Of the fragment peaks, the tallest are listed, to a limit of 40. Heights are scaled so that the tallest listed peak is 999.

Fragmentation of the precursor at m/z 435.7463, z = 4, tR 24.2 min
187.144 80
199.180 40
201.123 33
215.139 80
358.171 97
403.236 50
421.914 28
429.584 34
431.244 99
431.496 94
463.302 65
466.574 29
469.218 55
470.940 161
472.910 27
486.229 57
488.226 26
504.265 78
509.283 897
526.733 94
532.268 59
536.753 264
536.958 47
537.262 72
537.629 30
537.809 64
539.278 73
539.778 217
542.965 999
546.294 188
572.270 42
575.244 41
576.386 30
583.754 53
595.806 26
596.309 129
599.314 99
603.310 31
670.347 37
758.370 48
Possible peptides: {"LTDFGHTRPRGTLLR": 0.90}
Theoretical neutral mass: 1738.9591 Da
Explained intensity: 53%
Bond coverage: 5 of 14
Measured neutral mass: 1738.956 Da
Stretches of unproven order: G5-T12, L13-R15
Explained peaks: 421.91 = y11^3 | 470.94 = y12^3 | 509.28 = y13^3 | 542.97 = y14^3 | 215.14 = b2 | 670.35 = b12^2 | 187.14 = a2 | 431.24 = prec-H2O^4 | 431.50 = prec-H2O^4+i

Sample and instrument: Conditions of this sample: run type: standard. Ions fragmented via HCD. Sample: chemically synthesised peptides.